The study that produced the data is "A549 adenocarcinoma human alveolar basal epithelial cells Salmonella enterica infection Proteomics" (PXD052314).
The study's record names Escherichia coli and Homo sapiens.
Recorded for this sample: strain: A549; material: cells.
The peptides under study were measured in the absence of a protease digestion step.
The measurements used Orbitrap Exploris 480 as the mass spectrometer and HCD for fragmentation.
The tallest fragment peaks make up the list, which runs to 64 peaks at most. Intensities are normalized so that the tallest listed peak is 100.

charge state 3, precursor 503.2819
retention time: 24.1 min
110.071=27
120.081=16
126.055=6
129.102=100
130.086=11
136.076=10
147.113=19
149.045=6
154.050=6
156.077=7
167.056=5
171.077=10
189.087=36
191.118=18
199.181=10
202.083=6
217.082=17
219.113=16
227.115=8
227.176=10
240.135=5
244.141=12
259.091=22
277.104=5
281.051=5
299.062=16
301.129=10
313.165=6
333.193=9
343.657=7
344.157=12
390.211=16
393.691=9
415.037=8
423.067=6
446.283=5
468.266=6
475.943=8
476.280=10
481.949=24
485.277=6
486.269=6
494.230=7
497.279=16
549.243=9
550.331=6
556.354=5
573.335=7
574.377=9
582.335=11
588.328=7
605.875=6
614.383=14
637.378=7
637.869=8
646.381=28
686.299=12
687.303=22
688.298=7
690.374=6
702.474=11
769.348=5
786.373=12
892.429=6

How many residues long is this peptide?
12 amino acid residues.

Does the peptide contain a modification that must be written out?
Yes, the peptide bears oxidation on M5.

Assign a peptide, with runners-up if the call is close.
SEKNM[Oxidation]SIKKLWK
Confidence: 99%
Next best: nothing close

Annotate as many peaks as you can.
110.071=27 [?]
120.081=16 [?]
126.055=6 [?]
129.102=100 [y1-H2O]
130.086=11 [y1-NH3]
136.076=10 [?]
147.113=19 [y1]
149.045=6 [?]
154.050=6 [?]
156.077=7 [?]
167.056=5 [?]
171.077=10 [?]
189.087=36 [a2]
191.118=18 [?]
199.181=10 [?]
202.083=6 [?]
217.082=17 [b2]
219.113=16 [?]
227.115=8 [?]
227.176=10 [?]
240.135=5 [?]
244.141=12 [?]
259.091=22 [?]
277.104=5 [?]
281.051=5 [?]
299.062=16 [?]
301.129=10 [?]
313.165=6 [?]
333.193=9 [y2]
343.657=7 [?]
344.157=12 [?]
390.211=16 [?]
393.691=9 [?]
415.037=8 [?]
423.067=6 [?]
446.283=5 [y3]
468.266=6 [?]
475.943=8 [?]
476.280=10 [?]
481.949=24 [parent-CH4SO+++]
485.277=6 [?]
486.269=6 [?]
494.230=7 [?]
497.279=16 [parent-H2O+++]
549.243=9 [?]
550.331=6 [?]
556.354=5 [?]
573.335=7 [y9-H2O++]
574.377=9 [y4]
582.335=11 [y9++]
588.328=7 [b10++]
605.875=6 [?]
614.383=14 [y10-CH4SO++]
637.378=7 [y10-H2O++]
637.869=8 [y10-NH3++]
646.381=28 [y10++]
686.299=12 [?]
687.303=22 [?]
688.298=7 [?]
690.374=6 [?]
702.474=11 [y5]
769.348=5 [?]
786.373=12 [?]
892.429=6 [?]

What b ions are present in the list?
b2 and b10.

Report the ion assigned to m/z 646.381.
The ion at m/z 646.381 is y10++, corresponding to the last 10 residues (KNMSIKKLWK), charge 2+.

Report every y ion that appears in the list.
y1, y2, y3, y4, y5, y9 and y10.

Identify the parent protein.
26S proteasome regulatory subunit 8 (PSMC5, P62195, Homo sapiens), residues 395 to 406.